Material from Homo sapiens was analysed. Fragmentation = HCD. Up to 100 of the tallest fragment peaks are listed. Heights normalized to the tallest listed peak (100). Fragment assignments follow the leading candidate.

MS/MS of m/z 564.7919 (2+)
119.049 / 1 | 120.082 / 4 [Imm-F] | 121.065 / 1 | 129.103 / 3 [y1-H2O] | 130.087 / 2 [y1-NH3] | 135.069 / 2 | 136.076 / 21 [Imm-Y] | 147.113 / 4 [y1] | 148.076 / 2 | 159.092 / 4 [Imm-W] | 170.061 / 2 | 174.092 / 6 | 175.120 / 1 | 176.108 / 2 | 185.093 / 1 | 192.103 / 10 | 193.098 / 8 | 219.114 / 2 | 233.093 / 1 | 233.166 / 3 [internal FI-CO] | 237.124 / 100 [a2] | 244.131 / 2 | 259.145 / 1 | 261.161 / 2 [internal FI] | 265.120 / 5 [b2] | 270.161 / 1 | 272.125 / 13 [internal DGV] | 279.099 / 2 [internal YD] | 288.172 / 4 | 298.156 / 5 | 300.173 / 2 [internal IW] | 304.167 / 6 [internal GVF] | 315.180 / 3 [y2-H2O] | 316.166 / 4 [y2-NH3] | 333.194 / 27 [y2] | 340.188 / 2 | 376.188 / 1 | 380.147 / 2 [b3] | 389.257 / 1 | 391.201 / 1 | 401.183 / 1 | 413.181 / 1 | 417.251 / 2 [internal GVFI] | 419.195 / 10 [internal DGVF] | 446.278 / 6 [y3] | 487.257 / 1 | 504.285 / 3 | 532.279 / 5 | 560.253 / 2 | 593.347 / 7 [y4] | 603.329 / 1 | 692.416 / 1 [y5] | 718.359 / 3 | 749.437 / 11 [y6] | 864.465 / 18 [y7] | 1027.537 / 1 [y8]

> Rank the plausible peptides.
TYDGVFIWK (confidence 99%)

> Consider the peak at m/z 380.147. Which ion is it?
The peak at m/z 380.147 is b3: the first 3 residues (TYD), charge 1+.

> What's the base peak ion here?
The annotation at m/z 237.124 is a2, which stands for the first 2 residues (TY), charge 1+, minus CO.

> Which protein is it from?
TNF receptor-associated factor 2 (TRAF2, Q12933), residues 349 to 357.

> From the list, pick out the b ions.
b2 and b3.